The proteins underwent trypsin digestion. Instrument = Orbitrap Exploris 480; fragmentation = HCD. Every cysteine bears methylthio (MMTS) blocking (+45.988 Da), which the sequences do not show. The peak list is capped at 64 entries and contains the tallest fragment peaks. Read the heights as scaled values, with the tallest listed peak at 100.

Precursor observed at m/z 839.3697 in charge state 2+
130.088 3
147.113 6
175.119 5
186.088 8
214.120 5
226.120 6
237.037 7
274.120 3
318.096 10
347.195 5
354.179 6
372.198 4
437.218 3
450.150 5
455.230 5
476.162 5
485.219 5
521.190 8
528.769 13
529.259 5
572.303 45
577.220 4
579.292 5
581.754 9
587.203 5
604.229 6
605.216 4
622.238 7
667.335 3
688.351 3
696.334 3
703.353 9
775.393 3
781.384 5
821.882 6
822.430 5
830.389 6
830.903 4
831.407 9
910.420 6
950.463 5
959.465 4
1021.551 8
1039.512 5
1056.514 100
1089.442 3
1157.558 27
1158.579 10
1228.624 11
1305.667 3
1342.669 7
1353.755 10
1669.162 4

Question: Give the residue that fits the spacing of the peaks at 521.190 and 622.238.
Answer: Spacing 101.048 -> threonine (T), residue mass 101.048.

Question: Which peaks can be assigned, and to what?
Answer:
130.088  y1-NH3
147.113  y1
186.088  NA internal
214.120  VN internal
226.120  PQ internal
237.037  b2
318.096  b3-H2O
347.195  y3
354.179  PQQ internal
450.150  b4
455.230  TPQQ internal
485.219  PQQM internal
521.190  b5
528.769  y9++
572.303  y5
579.292  y10++
604.229  b6-H2O
605.216  b6-NH3
622.238  b6
703.353  y6
830.389  parent-H2O++
831.407  y7
959.465  y8
1039.512  y9-NH3
1056.514  y9
1089.442  b10-NH3
1157.558  y10
1228.624  y11
1342.669  y12

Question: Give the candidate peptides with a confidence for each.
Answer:
1. CSVNATPQQMPQAEK (90%)